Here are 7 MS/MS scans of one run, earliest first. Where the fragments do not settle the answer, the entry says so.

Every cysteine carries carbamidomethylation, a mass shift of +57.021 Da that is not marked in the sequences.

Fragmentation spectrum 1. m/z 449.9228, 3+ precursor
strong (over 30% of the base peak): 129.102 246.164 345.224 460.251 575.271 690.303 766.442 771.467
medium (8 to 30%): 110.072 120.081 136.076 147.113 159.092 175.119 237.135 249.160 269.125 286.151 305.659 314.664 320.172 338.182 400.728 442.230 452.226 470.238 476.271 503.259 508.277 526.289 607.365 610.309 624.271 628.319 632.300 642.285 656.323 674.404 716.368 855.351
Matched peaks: none made
Best hit: unknown

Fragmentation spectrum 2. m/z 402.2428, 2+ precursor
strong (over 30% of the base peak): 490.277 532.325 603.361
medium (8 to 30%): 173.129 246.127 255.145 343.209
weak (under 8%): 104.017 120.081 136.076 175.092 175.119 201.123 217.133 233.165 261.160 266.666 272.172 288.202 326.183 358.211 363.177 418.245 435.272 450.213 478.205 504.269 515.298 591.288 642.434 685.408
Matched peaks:
120.081	Imm-F
173.129	a2
175.119	y1
201.123	b2
233.165	int(LF-CO)
255.145	y2-NH3
261.160	int(LF)
272.172	y2
326.183	y3-NH3
343.209	y3
490.277	y4
603.361	y5
Best hit: SILFAPR
ID confidence: 95%
Bond coverage: 5 of 6; Source protein: Histidine kinase/HSP90-like ATPase domain-containing protein (PPAR00522_LOCUS4329, A0A7S0YC02); Protein positions: 308-314

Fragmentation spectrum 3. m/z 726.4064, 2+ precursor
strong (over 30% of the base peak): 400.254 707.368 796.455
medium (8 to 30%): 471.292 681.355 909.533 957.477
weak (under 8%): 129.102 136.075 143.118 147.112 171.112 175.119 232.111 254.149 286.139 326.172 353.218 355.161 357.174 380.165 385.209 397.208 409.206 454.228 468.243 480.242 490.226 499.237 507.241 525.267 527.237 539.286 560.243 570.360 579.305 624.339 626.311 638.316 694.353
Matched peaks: none made
Best hit: unknown

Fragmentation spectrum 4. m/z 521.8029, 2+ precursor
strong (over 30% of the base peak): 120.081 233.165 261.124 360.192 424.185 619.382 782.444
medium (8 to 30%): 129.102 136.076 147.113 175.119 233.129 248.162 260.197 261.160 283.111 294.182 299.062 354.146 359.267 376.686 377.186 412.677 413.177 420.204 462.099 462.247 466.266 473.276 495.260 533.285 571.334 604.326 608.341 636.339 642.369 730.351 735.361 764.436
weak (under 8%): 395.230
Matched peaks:
120.081	Imm-F
129.102	y1-H2O
136.076	Imm-Y
147.113	y1
233.129	int(YP-CO)
233.165	a2
260.197	y2
261.124	int(YP)
261.160	b2
359.267	y3
360.192	int(PYV)
424.185	int(YPY)
473.276	int(PYVL)
619.382	y5
782.444	y6
Best hit: FLYPYVLK
ID confidence: 85%
Bond coverage: 5 of 7; Source protein: Peroxisomal membrane protein PEX14 (PPAR00522_LOCUS12217, A0A7S0V2V5); Protein positions: 161-168

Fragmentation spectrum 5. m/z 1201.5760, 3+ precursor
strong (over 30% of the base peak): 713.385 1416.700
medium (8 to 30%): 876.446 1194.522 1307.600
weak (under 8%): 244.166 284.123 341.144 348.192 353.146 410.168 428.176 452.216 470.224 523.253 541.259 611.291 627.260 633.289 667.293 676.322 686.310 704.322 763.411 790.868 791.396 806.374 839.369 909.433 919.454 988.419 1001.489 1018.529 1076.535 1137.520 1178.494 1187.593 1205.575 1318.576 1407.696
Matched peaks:
244.166	y2
284.123	int(PAD)
341.144	int(PDQ)
348.192	b3
428.176	int(PDQS)
470.224	int(PADSV)
541.259	int(PDQSL)
704.322	int(PDQSLY)
713.385	y7
763.411	a7
791.396	b7
876.446	y8
919.454	b8
1018.529	b9
1187.593	y11-NH3
1416.700	y13
Best hit: AIYLSGWQVAGDNNSAFQTYPDQSLYPADSVPK
ID confidence: 90%
Bond coverage: 8 of 32; Source protein: isocitrate lyase (PPAR00522_LOCUS6380, A0A7S0UV70); Protein positions: 34-66

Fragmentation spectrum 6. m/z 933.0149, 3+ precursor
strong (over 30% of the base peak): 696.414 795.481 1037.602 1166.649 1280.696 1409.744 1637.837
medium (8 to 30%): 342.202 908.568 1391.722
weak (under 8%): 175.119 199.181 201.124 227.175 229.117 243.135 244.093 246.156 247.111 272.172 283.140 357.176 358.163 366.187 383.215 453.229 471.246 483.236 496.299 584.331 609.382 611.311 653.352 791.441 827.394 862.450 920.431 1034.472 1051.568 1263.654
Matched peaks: none made
Best hit: not identified

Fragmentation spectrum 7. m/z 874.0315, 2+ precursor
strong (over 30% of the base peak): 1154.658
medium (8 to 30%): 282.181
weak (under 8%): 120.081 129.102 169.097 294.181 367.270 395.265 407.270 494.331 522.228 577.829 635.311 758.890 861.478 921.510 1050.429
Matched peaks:
129.102	y1-H2O
169.097	int(PA)
294.181	int(PPV)
522.228	y4
577.829	y10²⁺
635.311	y5
861.478	y7
1154.658	y10
Best hit: VVPALLPPVLLLCQSK
ID confidence: 90%
Bond coverage: 4 of 15; Source protein: Uncharacterized protein (PPAR00522_LOCUS18774, A0A7S0VE57); Protein positions: 233-248

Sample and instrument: The material is from Polytomella sp. SAG 198.80. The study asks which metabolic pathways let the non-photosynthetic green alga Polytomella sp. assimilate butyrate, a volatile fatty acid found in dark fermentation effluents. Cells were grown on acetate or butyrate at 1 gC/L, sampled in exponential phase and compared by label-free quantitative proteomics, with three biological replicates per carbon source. Conditions of this sample: strain: SAG 198.80; material: cells; medium: HBP medium with butyrate (1 gC/L); time: exponential growth phase. The proteins underwent trypsin digestion. Instrument of acquisition: Q Exactive HF.